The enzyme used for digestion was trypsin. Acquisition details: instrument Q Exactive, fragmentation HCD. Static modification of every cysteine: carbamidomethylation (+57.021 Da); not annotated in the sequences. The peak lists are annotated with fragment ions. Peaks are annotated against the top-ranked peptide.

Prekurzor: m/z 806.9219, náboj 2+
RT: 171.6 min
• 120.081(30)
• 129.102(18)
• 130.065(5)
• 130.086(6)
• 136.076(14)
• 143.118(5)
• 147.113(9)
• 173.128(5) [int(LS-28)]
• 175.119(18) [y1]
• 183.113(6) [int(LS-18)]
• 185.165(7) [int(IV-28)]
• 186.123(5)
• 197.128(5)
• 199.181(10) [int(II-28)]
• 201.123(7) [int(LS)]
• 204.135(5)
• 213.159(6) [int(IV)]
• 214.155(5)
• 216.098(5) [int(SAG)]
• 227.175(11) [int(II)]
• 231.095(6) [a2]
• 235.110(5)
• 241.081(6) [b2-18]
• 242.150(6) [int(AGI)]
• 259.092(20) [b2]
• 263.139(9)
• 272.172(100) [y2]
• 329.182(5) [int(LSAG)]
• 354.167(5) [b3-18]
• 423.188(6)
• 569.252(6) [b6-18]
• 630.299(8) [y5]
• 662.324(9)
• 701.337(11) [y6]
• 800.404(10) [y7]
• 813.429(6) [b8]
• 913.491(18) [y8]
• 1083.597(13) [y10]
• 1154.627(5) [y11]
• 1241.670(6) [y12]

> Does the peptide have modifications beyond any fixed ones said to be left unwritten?
Nope.

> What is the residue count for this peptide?
It has 15 residues.

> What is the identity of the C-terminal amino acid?
It is arginine (R).

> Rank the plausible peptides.
EELSAGIIVAGWDPR (high)

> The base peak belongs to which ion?
The ion y2 gives the peak at m/z 272.172; it corresponds to the last 2 residues (PR), charge 1+.

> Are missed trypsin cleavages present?
Missed cleavages: none.